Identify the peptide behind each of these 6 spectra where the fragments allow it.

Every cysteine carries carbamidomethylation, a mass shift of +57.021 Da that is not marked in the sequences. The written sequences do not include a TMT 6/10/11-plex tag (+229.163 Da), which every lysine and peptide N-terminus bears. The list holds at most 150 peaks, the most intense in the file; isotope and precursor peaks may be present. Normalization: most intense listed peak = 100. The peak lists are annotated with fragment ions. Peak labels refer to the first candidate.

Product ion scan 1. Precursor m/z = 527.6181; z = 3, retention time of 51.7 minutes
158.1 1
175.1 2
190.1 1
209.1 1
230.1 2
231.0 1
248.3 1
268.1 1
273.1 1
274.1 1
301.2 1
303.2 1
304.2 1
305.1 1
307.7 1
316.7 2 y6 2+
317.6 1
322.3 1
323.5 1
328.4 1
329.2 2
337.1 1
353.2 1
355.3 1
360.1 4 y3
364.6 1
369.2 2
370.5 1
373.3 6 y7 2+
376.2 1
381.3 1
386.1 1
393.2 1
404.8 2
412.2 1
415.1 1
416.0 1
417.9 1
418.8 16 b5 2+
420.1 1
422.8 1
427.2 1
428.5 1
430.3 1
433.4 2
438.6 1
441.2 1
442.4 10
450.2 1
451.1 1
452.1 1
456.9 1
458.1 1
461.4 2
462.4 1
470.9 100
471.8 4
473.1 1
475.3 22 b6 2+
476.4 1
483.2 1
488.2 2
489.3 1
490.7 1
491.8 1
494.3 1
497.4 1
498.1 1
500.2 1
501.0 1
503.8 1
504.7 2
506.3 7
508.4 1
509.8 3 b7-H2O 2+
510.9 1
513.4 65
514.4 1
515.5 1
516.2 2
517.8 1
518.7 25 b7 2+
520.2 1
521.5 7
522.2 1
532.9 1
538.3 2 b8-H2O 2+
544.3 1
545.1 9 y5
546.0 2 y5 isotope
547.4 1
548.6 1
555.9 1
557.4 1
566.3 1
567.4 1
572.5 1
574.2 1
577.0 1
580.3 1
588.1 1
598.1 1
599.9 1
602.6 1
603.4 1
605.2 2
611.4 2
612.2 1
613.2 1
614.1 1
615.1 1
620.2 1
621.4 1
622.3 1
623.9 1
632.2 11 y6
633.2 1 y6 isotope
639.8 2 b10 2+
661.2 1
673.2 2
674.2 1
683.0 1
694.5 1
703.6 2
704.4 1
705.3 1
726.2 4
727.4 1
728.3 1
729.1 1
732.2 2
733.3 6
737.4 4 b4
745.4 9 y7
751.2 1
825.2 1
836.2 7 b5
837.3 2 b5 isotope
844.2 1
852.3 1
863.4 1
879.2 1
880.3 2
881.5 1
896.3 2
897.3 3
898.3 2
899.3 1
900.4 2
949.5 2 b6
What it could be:
  ALCYVISGQGQR | confident
Chemical formula: C65[13C]4H114N19[15N]O20S | Taxon: Mus musculus | Neutral mass: 1579.832 Da

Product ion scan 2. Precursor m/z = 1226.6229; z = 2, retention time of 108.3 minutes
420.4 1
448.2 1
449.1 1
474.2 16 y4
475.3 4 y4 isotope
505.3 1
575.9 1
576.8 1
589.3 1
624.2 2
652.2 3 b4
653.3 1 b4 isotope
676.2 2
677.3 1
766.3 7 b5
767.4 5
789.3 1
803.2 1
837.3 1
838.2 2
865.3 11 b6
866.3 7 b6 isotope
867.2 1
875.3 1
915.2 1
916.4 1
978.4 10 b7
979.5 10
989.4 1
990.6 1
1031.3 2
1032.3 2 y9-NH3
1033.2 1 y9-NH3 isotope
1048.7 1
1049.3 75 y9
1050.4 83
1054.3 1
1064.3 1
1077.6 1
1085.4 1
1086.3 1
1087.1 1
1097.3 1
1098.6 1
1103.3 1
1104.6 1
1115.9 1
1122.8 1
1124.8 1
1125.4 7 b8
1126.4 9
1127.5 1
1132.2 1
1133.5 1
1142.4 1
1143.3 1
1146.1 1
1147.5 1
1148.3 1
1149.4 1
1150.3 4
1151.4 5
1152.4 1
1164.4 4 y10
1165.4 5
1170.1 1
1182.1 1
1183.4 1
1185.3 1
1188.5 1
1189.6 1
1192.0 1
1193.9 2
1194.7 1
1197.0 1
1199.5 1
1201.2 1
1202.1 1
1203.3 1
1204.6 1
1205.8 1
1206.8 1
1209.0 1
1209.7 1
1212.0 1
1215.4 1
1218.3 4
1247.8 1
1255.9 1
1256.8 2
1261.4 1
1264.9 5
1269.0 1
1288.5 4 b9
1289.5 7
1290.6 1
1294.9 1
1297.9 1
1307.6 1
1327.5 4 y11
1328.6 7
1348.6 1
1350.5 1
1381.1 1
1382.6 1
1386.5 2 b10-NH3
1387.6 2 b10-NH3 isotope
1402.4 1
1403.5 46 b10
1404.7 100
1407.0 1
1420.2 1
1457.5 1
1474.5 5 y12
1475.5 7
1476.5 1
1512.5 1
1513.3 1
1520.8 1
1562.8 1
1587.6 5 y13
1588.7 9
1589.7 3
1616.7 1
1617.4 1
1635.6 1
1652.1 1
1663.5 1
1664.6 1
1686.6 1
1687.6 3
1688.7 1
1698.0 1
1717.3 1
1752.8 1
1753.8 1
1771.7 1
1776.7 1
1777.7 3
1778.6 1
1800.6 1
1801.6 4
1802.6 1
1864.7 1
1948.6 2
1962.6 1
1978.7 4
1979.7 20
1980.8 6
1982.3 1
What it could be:
  AFGFNVLFYDPYLSDGIER | confident
Chemical formula: C114[13C]4H167N24[15N]O32 | Taxon: Mus musculus | Neutral mass: 2451.231 Da

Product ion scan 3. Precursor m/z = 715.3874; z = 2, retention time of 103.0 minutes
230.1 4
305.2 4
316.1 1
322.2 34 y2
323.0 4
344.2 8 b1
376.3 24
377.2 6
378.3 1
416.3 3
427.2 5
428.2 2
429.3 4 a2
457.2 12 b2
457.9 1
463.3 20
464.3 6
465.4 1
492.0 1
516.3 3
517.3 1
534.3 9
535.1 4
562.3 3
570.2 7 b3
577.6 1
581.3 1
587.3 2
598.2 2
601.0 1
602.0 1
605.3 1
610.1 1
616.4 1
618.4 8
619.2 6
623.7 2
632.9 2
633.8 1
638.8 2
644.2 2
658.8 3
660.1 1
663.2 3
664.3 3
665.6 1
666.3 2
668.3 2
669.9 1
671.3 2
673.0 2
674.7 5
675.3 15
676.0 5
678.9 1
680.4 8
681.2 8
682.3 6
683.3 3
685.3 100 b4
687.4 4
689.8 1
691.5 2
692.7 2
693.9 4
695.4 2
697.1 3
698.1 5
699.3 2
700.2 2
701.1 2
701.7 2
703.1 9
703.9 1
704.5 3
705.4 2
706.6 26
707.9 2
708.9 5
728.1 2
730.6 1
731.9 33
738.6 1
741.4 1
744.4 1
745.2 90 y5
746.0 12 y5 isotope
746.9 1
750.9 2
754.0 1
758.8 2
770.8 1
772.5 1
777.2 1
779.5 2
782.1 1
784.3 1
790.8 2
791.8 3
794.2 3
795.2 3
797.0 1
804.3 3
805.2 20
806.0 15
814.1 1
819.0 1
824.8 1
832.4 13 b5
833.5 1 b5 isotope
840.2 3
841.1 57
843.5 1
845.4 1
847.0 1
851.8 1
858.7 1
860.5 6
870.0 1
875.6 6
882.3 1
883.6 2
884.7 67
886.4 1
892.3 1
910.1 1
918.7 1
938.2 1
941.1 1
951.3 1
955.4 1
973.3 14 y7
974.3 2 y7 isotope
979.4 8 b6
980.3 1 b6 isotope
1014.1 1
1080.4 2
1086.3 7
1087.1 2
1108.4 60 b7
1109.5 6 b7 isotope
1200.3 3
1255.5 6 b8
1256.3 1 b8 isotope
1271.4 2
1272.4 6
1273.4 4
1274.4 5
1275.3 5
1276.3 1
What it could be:
  NIIDFFEFR | confident
Chemical formula: C66[13C]4H101N14[15N]O17 | Taxon: Mus musculus | Neutral mass: 1428.760 Da

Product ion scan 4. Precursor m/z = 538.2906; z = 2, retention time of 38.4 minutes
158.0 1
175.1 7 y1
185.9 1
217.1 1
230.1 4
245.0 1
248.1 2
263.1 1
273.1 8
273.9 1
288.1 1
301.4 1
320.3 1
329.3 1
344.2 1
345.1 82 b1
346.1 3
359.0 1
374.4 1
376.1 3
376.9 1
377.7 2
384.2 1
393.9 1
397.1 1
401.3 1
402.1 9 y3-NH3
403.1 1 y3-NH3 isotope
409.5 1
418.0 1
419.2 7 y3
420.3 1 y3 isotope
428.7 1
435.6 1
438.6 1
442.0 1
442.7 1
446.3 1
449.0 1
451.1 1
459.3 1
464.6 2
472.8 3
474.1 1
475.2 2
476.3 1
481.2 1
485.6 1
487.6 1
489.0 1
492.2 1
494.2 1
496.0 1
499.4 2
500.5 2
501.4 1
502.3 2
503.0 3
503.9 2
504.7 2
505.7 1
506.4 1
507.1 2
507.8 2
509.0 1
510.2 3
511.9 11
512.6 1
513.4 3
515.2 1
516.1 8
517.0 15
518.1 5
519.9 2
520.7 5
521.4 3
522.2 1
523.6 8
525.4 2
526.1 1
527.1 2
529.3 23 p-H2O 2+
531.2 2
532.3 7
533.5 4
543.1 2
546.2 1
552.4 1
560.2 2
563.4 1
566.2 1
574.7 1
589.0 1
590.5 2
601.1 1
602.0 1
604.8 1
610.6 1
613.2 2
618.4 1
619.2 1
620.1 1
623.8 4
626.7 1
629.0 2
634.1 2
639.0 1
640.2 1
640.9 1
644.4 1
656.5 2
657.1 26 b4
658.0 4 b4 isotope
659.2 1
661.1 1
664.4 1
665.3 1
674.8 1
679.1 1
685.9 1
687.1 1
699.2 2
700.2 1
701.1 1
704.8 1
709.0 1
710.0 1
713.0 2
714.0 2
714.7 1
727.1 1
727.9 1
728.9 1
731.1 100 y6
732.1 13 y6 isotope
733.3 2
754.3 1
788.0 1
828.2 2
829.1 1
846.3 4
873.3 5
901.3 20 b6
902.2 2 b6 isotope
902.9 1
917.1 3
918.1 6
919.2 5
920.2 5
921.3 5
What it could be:
  DPTNPFR | fairly confident
Chemical formula: C45[13C]4H75N12[15N]O14 | Taxon: Mus musculus | Neutral mass: 1074.567 Da

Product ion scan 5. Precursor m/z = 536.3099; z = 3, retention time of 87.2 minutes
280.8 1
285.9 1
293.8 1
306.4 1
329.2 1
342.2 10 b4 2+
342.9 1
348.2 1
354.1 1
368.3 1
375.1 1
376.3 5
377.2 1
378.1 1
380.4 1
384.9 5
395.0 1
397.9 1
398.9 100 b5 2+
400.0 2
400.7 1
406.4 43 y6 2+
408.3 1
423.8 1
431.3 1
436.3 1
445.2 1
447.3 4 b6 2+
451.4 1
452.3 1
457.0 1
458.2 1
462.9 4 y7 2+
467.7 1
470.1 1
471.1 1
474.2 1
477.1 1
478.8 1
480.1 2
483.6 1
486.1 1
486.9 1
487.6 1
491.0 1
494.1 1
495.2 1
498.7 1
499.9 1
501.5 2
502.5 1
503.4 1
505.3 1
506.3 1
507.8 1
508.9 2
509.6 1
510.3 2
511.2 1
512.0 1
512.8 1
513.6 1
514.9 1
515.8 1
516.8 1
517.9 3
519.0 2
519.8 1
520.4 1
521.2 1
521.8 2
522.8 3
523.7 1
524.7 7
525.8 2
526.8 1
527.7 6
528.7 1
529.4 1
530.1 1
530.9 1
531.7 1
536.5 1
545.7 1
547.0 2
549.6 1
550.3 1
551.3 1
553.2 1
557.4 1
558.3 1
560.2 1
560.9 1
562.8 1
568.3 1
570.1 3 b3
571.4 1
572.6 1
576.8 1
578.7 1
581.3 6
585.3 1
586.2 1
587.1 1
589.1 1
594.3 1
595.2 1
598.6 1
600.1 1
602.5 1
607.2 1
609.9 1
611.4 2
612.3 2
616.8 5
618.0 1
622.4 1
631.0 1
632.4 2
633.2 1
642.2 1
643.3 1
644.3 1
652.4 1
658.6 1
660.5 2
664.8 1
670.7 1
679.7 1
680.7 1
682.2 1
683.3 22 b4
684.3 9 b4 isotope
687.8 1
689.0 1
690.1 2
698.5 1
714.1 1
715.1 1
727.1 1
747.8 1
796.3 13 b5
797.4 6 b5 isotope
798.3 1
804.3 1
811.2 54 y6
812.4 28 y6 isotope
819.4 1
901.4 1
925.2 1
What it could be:
  VIQIIPYDFNR | leaning
Neutral mass: 1605.908 Da

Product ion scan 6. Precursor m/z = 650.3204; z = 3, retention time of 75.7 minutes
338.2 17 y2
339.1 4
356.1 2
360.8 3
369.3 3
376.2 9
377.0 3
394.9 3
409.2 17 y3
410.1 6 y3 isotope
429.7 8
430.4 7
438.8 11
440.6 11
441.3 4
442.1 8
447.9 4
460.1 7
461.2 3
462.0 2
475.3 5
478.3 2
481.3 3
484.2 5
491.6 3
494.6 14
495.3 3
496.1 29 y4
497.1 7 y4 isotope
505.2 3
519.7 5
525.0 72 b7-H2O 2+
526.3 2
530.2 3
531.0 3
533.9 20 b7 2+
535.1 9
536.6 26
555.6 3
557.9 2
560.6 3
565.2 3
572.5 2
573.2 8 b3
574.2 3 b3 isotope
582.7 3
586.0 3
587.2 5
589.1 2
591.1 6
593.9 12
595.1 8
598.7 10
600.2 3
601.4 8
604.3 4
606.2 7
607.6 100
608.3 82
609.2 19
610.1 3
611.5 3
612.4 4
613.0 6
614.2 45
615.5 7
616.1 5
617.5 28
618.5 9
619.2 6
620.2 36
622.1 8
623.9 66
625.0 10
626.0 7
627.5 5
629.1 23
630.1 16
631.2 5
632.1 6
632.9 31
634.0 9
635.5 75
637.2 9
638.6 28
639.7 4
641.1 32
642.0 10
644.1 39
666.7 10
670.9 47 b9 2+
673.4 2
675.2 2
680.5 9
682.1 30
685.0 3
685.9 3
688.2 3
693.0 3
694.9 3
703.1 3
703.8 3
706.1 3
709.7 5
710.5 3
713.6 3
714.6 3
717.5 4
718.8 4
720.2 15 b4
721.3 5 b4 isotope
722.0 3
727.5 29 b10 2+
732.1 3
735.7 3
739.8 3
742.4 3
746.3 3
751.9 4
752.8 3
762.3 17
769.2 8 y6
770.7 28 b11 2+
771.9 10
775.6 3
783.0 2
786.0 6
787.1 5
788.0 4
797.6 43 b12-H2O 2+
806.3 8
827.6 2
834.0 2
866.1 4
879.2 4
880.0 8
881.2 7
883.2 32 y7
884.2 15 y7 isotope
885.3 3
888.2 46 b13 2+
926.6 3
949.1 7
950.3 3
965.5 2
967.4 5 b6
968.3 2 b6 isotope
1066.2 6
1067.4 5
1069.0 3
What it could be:
  TELFCSVNCLSAYR | fairly confident
Chemical formula: C81[13C]4H134N21[15N]O26S2 | Taxon: Mus musculus | Neutral mass: 1947.939 Da

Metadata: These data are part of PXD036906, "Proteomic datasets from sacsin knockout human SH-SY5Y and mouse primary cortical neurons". Organism: Mus musculus. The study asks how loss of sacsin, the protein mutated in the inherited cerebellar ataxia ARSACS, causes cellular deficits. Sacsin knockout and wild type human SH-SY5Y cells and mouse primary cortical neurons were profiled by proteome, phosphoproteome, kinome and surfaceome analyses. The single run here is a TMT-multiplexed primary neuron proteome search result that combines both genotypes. The enzyme used for digestion was trypsin. Fragmentation method: CID. Fragment masses are of low resolution, good to about 0.5 m/z.